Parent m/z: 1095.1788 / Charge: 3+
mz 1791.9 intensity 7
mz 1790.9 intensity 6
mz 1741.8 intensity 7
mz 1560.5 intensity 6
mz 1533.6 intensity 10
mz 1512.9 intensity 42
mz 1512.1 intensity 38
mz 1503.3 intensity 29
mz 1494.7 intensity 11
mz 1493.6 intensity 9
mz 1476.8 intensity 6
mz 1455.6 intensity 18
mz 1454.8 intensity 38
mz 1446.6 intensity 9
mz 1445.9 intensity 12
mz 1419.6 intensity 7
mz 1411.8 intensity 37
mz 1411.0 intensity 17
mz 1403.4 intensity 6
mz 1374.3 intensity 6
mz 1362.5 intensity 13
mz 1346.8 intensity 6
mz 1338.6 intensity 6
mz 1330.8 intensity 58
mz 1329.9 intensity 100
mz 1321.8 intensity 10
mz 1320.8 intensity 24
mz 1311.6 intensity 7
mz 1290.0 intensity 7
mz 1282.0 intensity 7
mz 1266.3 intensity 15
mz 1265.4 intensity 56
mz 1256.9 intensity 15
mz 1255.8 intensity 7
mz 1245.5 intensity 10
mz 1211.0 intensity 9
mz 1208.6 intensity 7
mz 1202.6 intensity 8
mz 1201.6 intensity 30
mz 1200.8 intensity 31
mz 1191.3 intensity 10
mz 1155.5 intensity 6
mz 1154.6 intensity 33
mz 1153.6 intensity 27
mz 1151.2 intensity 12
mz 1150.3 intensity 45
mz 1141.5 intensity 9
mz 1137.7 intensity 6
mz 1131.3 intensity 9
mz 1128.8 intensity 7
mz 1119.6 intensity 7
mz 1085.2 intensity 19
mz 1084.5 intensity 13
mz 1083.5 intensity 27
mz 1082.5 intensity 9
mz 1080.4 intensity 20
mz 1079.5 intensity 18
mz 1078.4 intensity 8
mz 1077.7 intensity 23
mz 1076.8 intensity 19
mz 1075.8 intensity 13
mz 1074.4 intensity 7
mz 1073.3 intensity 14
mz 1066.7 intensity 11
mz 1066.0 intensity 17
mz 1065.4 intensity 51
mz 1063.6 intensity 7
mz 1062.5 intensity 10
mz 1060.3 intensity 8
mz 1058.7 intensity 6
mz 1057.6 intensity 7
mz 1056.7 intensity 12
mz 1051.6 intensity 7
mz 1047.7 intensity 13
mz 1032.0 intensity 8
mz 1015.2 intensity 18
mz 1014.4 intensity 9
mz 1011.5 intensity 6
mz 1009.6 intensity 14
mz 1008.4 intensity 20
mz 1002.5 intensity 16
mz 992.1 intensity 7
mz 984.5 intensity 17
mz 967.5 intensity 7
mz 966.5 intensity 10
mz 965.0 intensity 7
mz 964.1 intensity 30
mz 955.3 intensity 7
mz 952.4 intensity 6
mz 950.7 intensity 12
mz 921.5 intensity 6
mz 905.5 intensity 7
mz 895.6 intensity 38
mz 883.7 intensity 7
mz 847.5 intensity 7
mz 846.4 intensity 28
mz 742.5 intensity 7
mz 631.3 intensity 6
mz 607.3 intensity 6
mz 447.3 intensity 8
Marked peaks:
- 1329.9: y24(2+)
- 1265.4: y23(2+)
- 1065.4: y19(2+)
- 1150.3: y21(2+)
- 895.6: y16(2+)
- 1512.1: y27(2+)
- 1411.8: y25(2+)
- 1154.6: b10
- 1200.8: y22(2+)
- 1503.3: y27-18(2+)
- 846.4: y8 or b15(2+)
- 1153.6: y11
- 1080.4: b9-17
- 1015.2: y18(2+)
- 1079.5: b9-18 or y10-17
- 984.5: b8
- 1362.5: b24(2+)
- 966.5: b8-18
- 1533.6: b27(2+)
- 1493.6: b13
- 447.3: y4
- 1791.9: y16 isotope
- 1155.5: b10 isotope
- 1338.6: b12-18
- 1790.9: y16
- 607.3: b5-18
- 631.3: y6
Suggested sequence: FINSYEETLGTTHPTFYQ[Deamidated]GSYSQALNDAK (probable, 90%)
Modifications: deamidation on Q18
Elemental formula: C147H211N35O51
Precursor mass error: +4.6 ppm
Backbone bonds with an ion: 14 of 28
Precursor neutral mass: 3282.515 Da

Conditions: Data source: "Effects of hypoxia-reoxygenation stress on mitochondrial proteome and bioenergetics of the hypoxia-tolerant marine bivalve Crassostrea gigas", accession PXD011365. The sample under study is from Magallana gigas. Protease for the digest: trypsin. MS2 resolution: low (0.5 m/z tolerance).